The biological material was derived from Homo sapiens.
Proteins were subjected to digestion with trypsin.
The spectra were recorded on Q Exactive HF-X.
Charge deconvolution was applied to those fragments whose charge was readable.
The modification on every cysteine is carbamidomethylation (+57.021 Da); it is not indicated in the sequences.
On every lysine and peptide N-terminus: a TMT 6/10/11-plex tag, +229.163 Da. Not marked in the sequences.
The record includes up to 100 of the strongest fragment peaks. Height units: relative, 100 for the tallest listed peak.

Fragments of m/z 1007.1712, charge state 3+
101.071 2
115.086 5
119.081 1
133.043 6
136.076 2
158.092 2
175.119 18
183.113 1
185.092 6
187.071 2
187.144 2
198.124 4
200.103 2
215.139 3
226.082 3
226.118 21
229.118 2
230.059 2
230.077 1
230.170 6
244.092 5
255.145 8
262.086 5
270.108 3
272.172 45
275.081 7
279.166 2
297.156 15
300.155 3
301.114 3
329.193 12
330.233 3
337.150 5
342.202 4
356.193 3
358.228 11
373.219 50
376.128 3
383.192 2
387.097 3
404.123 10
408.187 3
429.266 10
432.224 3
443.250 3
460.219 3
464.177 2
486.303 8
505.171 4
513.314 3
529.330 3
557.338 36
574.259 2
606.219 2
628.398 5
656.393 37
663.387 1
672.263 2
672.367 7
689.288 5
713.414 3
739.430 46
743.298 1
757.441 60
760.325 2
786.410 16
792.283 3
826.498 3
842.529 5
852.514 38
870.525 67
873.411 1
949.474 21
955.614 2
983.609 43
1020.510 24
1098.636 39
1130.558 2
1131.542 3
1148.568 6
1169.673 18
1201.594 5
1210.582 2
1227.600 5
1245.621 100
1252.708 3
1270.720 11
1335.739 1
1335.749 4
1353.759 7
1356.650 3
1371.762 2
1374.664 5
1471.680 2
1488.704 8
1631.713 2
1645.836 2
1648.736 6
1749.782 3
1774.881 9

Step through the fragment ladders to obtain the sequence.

The precursor m/z of 1007.1712 at charge 3+ translates to a neutral mass of 3018.492 Da.

The y-ion series, read from the C-terminus, with a start of 19.018 (water plus a proton):
y1 175.119: +156.101 = R
y2 272.172: +97.053 = P
y3 373.219: +101.047 = T
y4 486.303: +113.084 = L/I
y5 557.338: +71.035 = A
y6 672.367: +115.029 = D
y7 786.410: +114.043 = N
y8 949.474: +163.064 = Y
y9 1020.510: +71.036 = A
y10 1148.568: +128.058 = Q
y11 1245.621: +97.053 = P
y12 1374.664: +129.043 = E
y13 1488.704: +114.040 = N
y14 1648.736: +160.032 = C(+57.02)
y15 1749.782: +101.046 = T
Between the last y ion and the whole peptide (MH+): 1269.72 = an open gap

Reading the b ions from the N-terminus, with a proton (1.007) as the start:
b1 358.228: +357.221 = Q with the terminal +229.16
b2 429.266: +71.038 = A
b4 656.393: +227.127 = a gap consistent with A + R, or L/I + N, or Q + V
b5 757.441: +101.048 = T
b6 870.525: +113.084 = L/I
b7 983.609: +113.084 = L/I
b8 1098.636: +115.027 = D
b9 1169.673: +71.037 = A
b10 1270.720: +101.047 = T
b11 1371.762: +101.042 = T
b13 1645.836: +274.074 = a gap consistent with C(+57.02) + N
b14 1774.881: +129.045 = E

Reading, N- to C-terminus: QA[227.127 Da]TLLDATTCNEPQAYNDALTPR (unresolved stretches are given as masses). Mass does not tell L from I, so L stands for either.

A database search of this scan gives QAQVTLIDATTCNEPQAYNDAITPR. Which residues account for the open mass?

227.127 = QV (calculated 227.127)
The peptide's calculated mass is 3018.492 Da.

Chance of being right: 99%
Peak identities: imm(Q) = 101.071; imm(C(cam)) = 133.043; imm(Y) = 136.076; y1-NH3 = 158.092; y1 = 175.119; int DA = 187.071; int TL-CO = 187.144; int PQ-CO = 198.124; int AQ = 200.103; int TL = 215.139; int NE-H2O = 226.082; int PQ = 226.118; int ID = 229.118; int ND = 230.077; whole tag = 230.170; int NE = 244.092; y2-NH3 = 255.145; int TC = 262.086; y2 = 272.172; int CN = 275.081; int PQA = 297.156; int IDA = 300.155; int NDA = 301.114; a1 = 330.233; int LID = 342.202; y3-NH3 = 356.193; b1 = 358.228; y3 = 373.219; int TCN = 376.128; int CNE = 404.123; b2 = 429.266; int TLID = 443.250; int PQAY = 460.219; int AYND = 464.177; y4 = 486.303; int TCNE = 505.171; a3 = 529.330; y5 = 557.338; int PQAYN = 574.259; a4 = 628.398; b4 = 656.393; y6 = 672.367; int PQAYND = 689.288; b5-H2O = 739.430; b5 = 757.441; y7 = 786.410; a6 = 842.529; b6-H2O = 852.514; b6 = 870.525; y8 = 949.474; a7 = 955.614; b7 = 983.609; y9 = 1020.510; b8 = 1098.636; y10-H2O = 1130.558; y10-NH3 = 1131.542; y10 = 1148.568; b9 = 1169.673; y11-H2O = 1227.600; y11 = 1245.621; b10-H2O = 1252.708; b10 = 1270.720; b11-H2O = 1353.759; y12-H2O = 1356.650; b11 = 1371.762; y12 = 1374.664; y13-NH3 = 1471.680; y13 = 1488.704; y14-NH3 = 1631.713; b13 = 1645.836; y14 = 1648.736; y15 = 1749.782; b14 = 1774.881